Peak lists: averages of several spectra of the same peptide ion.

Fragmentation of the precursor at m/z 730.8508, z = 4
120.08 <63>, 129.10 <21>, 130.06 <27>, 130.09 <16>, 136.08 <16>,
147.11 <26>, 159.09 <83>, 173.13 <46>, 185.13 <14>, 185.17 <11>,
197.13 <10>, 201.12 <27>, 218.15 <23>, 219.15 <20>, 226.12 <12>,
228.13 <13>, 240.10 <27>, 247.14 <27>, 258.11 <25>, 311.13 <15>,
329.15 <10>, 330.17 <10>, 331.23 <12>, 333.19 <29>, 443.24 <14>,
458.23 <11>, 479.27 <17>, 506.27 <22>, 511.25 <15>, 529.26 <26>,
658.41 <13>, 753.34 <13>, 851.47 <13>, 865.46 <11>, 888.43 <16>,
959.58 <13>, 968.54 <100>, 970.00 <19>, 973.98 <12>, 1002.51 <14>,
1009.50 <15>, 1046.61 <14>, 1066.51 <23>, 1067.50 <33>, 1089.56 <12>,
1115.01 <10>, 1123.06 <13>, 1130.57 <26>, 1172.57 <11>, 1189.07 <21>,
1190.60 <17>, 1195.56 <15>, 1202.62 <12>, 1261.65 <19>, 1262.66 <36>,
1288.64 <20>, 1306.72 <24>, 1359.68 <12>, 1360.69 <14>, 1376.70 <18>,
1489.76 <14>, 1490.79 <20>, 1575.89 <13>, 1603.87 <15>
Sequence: SIEQAM[+15.9949]LDAGLSAEEASAGAHAAMINFAK
Confidence: very strong, 99%
Calculated mass: 2919.3743 Da
Cleavages seen: 15 of 28
Protein match: 5-amino-6-(5-phospho-D-ribitylamino)uracil phosphatase YigB (yigB, P0ADP0)
Residues: 79-107
Fragment annotation:
120.08	imm. F
129.10	y1-H2O
130.09	y1-NH3
147.11	y1
173.13	a2
201.12	b2
218.15	y2
311.13	int. EQA-H2O
329.15	int. EQA
330.17	b3
458.23	b4
479.27	y4
511.25	b5-H2O
529.26	b5
865.46	y8
888.43	y18^2+
1002.51	y9
1066.51	y22^2+
1123.06	y23^2+
1130.57	y11
1288.64	y13
1359.68	y14
1360.69	y14 13C

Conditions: The sample analysed here came from Escherichia coli. Note that fragmentation was by HCD.